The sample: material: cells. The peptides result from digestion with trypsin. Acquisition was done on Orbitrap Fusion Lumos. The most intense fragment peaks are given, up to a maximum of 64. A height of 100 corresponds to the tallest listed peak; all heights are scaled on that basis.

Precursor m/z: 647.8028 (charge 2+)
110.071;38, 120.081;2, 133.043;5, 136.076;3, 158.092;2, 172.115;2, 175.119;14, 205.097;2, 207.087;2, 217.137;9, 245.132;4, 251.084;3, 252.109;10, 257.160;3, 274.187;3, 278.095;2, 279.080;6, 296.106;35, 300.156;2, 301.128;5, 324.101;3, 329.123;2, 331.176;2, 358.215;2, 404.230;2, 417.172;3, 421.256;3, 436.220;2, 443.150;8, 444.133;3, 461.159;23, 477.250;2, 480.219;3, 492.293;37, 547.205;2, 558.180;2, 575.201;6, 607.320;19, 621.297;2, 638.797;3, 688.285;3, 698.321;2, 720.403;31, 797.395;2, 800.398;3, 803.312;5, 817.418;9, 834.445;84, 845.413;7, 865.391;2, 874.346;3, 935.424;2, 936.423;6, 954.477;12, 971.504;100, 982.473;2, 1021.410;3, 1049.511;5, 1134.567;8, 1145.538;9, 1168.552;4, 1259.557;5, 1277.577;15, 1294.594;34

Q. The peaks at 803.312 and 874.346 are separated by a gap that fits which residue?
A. Taking the difference yields 71.034, in agreement with alanine (A), residue mass 71.037.

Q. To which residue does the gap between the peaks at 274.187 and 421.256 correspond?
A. Measured gap 147.069 versus residue mass 147.068: a match to phenylalanine (F).

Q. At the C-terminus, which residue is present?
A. Arginine [R].

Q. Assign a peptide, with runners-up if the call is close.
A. C[+57.0215]YHNLDAFVR, high, 99%

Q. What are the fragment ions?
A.
- 175.119: y_1
- 274.187: y_2
- 421.256: y_3
- 492.293: y_4
- 607.320: y_5
- 720.403: y_6
- 834.445: y_7
- 971.504: y_8
- 1134.567: y_9
- 324.101: b_2
- 461.159: b_3
- 575.201: b_4
- 688.285: b_5
- 803.312: b_6
- 874.346: b_7
- 1021.410: b_8
- 158.092: y_1-NH3
- 257.160: y_2-NH3
- 404.230: y_3-NH3
- 817.418: y_7-NH3
- 954.477: y_8-NH3
- 477.250: y_8-H2O++
- 443.150: b_3-H2O
- 558.180: b_4-NH3
- 133.043: a_1
- 296.106: a_2
- 547.205: a_4
- 638.797: parent-H2O++
- 1294.594: parent
- 252.109: internal HN
- 300.156: internal LDA
- 301.128: internal YH
- 480.219: internal HNLD
- 110.071: immonium H
- 120.081: immonium F
- 136.076: immonium Y

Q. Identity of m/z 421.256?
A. Ion y_3 is the peak at m/z 421.256: the last 3 residues (FVR), charge 1+.

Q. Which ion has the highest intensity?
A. m/z 971.504 corresponds to y_8, i.e. the last 8 residues (HNLDAFVR), charge 1+.